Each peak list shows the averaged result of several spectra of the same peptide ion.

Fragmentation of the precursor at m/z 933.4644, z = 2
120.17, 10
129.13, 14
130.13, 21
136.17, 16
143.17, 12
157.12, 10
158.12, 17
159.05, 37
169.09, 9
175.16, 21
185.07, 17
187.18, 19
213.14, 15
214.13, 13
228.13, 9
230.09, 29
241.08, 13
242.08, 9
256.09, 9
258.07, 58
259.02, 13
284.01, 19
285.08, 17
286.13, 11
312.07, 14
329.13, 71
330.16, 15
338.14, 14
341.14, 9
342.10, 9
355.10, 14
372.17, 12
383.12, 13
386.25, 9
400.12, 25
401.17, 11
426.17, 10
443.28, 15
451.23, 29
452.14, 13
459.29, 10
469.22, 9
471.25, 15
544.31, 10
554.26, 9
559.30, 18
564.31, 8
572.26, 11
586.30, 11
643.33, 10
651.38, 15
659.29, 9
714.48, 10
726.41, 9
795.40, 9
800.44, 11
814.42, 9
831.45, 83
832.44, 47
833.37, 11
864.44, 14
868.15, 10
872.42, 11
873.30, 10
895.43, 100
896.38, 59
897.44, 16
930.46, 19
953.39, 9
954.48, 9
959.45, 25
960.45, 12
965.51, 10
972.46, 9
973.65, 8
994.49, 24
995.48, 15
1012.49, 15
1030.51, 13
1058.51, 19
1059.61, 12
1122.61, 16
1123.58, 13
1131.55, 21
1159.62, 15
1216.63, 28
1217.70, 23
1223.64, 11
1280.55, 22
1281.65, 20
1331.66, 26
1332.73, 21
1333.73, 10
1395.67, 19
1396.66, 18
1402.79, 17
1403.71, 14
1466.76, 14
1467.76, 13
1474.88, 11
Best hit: WAAAADGTQVPM(+15.99)SILYR
Confidence in the match: 99%
Other candidates: nothing close
Mods: oxidation on M12; Molecular formula: C83H128N22O25S; Monoisotopic mass: 1864.9142 Da; Matched intensity: 45%; Bonds covered: 14 of 16; Residues the ladder does not order: W1-A2, P11-M12
Peak annotations: 895.43 y7, 831.45 y16-18(2+), 329.13 b3, 896.38 y7 M+1, 258.07 b2, 230.09 a2, 451.23 y3, 400.12 b4, 994.49 y8, 1280.55 y11, 175.16 y1, 1281.65 y11 M+1, 1395.67 y12, 1396.66 y12 M+1, 1122.61 y9, 136.17 imm. Y, 995.48 y8 M+1, 651.38 y5, 443.28 a5, 471.25 b5, 1466.76 y13, 338.14 y2, 1467.76 y13 M+1, 1123.58 y9 M+1, 372.17 a4, 1223.64 y10, 586.30 b6, 872.42 b9, 157.12 y1-18, 643.33 b7, 953.39 b10-18, 564.31 y4

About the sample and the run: Sample organism: Zea mays. Fragmentation | HCD. Expect fragment mass errors of up to 0.5 m/z.